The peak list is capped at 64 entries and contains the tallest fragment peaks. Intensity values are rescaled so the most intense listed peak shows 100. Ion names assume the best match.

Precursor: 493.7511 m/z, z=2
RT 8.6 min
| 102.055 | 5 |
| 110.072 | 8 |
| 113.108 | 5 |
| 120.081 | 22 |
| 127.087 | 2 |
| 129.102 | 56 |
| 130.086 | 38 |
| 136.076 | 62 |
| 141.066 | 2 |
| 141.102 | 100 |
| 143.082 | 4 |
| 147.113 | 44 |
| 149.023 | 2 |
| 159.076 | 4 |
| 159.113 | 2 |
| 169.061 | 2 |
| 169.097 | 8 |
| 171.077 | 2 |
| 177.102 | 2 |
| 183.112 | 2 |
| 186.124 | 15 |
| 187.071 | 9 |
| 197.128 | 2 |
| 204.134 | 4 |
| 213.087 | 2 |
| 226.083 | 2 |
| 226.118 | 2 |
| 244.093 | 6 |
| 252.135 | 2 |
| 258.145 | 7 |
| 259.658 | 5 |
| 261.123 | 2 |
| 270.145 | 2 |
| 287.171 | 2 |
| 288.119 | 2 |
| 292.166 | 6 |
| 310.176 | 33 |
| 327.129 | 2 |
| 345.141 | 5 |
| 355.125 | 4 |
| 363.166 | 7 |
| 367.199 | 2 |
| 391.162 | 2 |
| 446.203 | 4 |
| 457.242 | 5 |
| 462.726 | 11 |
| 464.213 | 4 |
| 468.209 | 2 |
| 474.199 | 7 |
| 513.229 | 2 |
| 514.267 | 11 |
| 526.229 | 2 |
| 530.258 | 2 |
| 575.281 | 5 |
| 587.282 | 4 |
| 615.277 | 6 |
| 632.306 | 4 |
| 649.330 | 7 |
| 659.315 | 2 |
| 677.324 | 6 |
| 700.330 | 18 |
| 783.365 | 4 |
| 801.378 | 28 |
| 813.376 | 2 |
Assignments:
- 147.113: y1 +K
- 310.176: y2 +Y
- 457.242: y3 +F
- 514.267: y4 +G
- 700.330: y6 +GE
- 801.378: y7 +T
- 186.124: b1 +(+57.02)-K
- 287.171: b2 +T
- 530.258: b5 +GEG
- 677.324: b6 +F
- 129.102: y1-18
- 130.086: y1-17
- 292.166: y2-18
- 783.365: y7-18
- 270.145: b2-17
- 513.229: b5-17
- 659.315: b6-18
- 649.330: a6
- 141.066: TG-18 internal
- 159.076: TG internal
- 169.061: GE-18 internal
- 187.071: GE internal
- 226.083: GEG-18 internal
- 244.093: GEG internal
- 288.119: TGE internal
- 345.141: TGEG internal
- 391.162: GEGF internal
- 102.055: imm(E)
- 120.081: imm(F)
- 136.076: imm(Y)
Plausible peptides:
- (+57.02)-KTGEGFYK 0.65
- K(+57.02)TGEGFYK 0.25
Same sequence; the site is what is uncertain.
Organism: Mus musculus
Precursor neutral mass: 985.488 Da

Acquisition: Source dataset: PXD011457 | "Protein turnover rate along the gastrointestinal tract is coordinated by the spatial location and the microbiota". The sample material stems from Mus musculus. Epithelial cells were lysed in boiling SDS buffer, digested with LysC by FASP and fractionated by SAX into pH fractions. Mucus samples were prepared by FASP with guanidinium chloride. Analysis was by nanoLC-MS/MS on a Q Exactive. Experimental condition: fraction: SAX fraction pH 3. MS/MS fragmentation: HCD.